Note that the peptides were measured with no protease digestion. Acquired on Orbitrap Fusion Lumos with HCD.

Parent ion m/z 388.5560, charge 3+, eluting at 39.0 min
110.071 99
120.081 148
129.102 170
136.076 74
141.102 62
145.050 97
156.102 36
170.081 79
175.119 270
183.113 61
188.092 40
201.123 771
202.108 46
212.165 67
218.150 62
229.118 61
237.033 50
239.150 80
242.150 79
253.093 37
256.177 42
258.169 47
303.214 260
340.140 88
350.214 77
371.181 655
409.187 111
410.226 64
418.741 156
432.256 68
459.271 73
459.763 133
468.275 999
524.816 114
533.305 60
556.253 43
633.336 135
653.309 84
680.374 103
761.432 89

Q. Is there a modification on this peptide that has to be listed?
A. No, none.

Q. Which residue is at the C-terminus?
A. Residue: arginine (R).

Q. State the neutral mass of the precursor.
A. 1162.646 Da, which is the difference m/z − 1.00728 multiplied by 3.

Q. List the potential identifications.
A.
* DLVRFTEKR (prob. 99%)

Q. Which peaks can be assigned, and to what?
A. [(175.12, "y1"), (303.21, "y2"), (432.26, "y3"), (533.31, "y4"), (680.37, "y5"), (418.74, "y6(2+)"), (468.28, "y7(2+)"), (524.82, "y8(2+)"), (350.21, "y8(3+)"), (229.12, "b2"), (410.23, "y6-17(2+)"), (459.27, "y7-18(2+)"), (459.76, "y7-17(2+)"), (201.12, "a2"), (256.18, "int VR"), (120.08, "immonium F")]